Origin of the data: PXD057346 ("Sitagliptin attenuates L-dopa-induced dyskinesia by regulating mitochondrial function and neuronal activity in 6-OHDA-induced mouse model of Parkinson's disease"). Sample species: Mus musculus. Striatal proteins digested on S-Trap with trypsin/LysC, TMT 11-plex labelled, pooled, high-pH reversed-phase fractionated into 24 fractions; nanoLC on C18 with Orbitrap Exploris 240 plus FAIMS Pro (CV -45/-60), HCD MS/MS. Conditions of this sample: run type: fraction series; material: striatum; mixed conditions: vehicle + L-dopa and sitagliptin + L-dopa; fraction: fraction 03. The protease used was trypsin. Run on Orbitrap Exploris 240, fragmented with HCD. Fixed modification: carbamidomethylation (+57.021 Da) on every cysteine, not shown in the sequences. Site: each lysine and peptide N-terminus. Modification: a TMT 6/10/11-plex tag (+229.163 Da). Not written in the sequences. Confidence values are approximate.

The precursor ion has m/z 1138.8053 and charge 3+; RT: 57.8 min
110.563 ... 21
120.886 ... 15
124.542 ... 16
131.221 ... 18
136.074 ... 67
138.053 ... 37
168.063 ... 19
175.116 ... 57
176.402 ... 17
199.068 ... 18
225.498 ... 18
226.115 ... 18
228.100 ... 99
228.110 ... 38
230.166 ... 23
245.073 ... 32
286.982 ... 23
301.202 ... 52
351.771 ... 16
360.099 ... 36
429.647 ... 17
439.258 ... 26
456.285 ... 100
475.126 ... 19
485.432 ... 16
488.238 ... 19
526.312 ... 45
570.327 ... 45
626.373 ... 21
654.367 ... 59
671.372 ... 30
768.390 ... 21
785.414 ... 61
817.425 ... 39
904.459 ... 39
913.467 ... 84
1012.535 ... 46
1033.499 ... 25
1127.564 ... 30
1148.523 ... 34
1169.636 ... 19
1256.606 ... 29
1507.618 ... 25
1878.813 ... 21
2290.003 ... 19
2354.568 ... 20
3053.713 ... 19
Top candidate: APQQYSEDEDDYEDEDEDVQNTNPAIR
Match probability: 99%
Mods: only the fixed ones; Elemental formula: C138[13C]4H209N36[15N]O61; Precursor error: -16.2 ppm; Matched intensity: 68%; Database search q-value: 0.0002; Protein match: Ubiquitin carboxyl-terminal hydrolase BAP1 (Bap1, Q99PU7); Position in protein: 390-416; Order taken from the database: P2-Q3, E9-D11, Y12-D16, P24-I26
Ions assigned: 136.074: Imm-Y; 175.116: y1; 226.115: int(PQ); 230.166: tag ion; 245.073: int(ED); 301.202: b1; 360.099: int(DED); 439.258: y4-17; 456.285: y4; 475.126: int(DEDD); 526.312: b3; 570.327: y5; 626.373: a4; 654.367: b4; 671.372: y6; 768.390: y7-17; 785.414: y7; 817.425: b5; 904.459: b6; 913.467: y8; 1012.535: y9; 1033.499: b7; 1127.564: y10; 1148.523: b8; 1256.606: y11; 1507.618: b11